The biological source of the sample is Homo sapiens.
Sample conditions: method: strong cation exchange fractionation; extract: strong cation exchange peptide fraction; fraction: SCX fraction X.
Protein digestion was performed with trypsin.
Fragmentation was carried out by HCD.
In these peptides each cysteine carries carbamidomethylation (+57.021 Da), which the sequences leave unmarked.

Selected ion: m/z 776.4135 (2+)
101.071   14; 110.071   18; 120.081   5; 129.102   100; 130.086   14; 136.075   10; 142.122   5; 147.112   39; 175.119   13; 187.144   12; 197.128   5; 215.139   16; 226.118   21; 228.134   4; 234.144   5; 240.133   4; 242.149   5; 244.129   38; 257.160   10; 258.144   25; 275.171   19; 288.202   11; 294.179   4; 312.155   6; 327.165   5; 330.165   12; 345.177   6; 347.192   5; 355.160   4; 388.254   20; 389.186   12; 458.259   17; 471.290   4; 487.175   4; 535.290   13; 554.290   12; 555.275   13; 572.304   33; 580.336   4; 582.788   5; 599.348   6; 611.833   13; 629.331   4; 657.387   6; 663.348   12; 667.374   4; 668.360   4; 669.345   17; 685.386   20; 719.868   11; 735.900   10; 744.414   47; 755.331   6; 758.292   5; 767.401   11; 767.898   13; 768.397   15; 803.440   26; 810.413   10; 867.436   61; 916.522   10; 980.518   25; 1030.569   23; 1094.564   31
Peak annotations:
ion	m/z
y1 +K	147.112
y2 +Q	275.171
y3 +L	388.254
y4 +M(ox)	535.290
y5 +Q	663.348
y6 +F	810.413
y7 +G	867.436
y8 +L	980.518
y9 +N	1094.564
y10++ +K	611.833
y11++ +D	669.345
y12++ +T	719.868
b2 +LT	215.139
b3 +D	330.165
b4 +K	458.259
b5 +N	572.304
b6 +L	685.386
b10++	582.788
y1-H2O	129.102
y1-NH3	130.086
y2-H2O	257.160
y2-NH3	258.144
y4-CH4SO	471.290
y5-CH4SO	599.348
y7-CH4SO	803.440
y8-CH4SO	916.522
y9-CH4SO	1030.569
b2-H2O	197.128
b3-H2O	312.155
b5-H2O	554.290
b5-NH3	555.275
b6-H2O	667.374
b6-NH3	668.360
a2	187.144
a6	657.387
p-CH4SO++	744.414
p-H2O++	767.401
p-NH3++	767.898
NL internal	228.134
LQ internal	242.149
DK internal	244.129
TDK-H2O internal	327.165
TDK internal	345.177
QM(ox)L internal	389.186
imm. Q	101.071
imm. F	120.081
p-NH3++ iso1	768.397
Candidates, best first:
#1 LTDKNLGFQM(ox)LQK, probability 0.99
Modified residues: oxidation on M10
Formula: C68H114N18O21S
Calculated mass: 1550.8127 Da
Matched intensity: 86%
Bond coverage: 12 of 12
Protein's organism: Homo sapiens
Neutral mass: 1550.812 Da
Order not shown by the fragments: none